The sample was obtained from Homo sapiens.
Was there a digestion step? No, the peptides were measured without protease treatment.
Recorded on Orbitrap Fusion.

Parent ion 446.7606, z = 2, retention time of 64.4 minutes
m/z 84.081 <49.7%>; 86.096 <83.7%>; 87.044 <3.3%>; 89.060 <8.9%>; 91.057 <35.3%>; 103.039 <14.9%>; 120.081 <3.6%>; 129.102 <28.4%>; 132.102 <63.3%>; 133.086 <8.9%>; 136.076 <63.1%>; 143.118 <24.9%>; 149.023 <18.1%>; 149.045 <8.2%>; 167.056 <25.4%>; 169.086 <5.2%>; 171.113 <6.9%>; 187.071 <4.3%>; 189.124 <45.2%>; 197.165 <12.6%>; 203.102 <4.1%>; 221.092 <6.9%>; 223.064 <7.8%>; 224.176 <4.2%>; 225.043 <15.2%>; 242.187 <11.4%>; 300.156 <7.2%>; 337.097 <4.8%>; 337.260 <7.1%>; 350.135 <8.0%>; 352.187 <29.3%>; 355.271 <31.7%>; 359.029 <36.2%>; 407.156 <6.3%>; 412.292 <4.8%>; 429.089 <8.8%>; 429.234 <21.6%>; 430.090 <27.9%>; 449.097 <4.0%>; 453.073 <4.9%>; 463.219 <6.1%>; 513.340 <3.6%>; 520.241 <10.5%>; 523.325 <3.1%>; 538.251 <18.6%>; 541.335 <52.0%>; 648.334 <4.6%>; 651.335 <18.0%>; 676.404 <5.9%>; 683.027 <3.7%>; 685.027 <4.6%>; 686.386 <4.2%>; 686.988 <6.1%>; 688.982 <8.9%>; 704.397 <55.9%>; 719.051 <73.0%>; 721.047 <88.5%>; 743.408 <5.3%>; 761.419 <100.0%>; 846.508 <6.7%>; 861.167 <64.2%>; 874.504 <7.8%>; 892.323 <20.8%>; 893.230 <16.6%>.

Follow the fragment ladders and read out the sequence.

The precursor is at m/z 446.7606, its charge is 2+, and its neutral mass is 891.507 Da.

Series: y; read from: C-terminus; start: water plus a proton (19.018):
y1 132.102: +113.084 = L/I
y2 189.124: +57.022 = G
y3 352.187: +163.063 = Y
y ion 538.251: +186.064 = a gap (could be W, or A + D, or E + G, in either order)
y ion 651.335: +113.084 = L/I
Difference between MH+ and the last y ion: 241.18 = a gap (could be K + L/I, in either order)

b fragments, read from the N-terminus, starting with one proton (1.007):
b2 242.187: +241.180 = a gap (could be K + L/I, in either order)
b3 355.271: +113.084 = L/I
b4 412.292: +57.021 = G
b5 541.335: +129.043 = E
b6 704.397: +163.062 = Y
b7 761.419: +57.022 = G
What remains between the final b ion and the whole peptide (MH+, less water)? 113.08 = L/I

Together the steps give [241.180]LGEYGL, with each open stretch written as its mass. Leu and Ile weigh the same, so both are written L.

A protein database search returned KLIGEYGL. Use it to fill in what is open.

The gap of 241.180 is KL, calculated 241.179.
Total: 891.507 Da calculated, 891.507 Da from the precursor.

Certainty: confident, 99%
Peak identities:
- b7, 761.419
- imm. L/I, 86.096
- y1, 132.102
- imm. Y, 136.076
- b6, 704.397
- b5, 541.335
- imm. K-NH3, 84.081
- y2, 189.124
- b3, 355.271
- y3, 352.187
- y5, 538.251
- y6, 651.335
- b2, 242.187
- y5-H2O, 520.241
- internal-GEY, 350.135
- internal-IGE, 300.156
- b3-H2O, 337.260
- y2-H2O, 171.113
- internal-YG, 221.092
- internal-GEYG, 407.156
- y4-H2O, 463.219
- a6, 676.404
- b7-H2O, 743.408
- b4, 412.292
- internal-GE, 187.071
- b2-H2O, 224.176
- b6-H2O, 686.386
- a5, 513.340
- b5-H2O, 523.325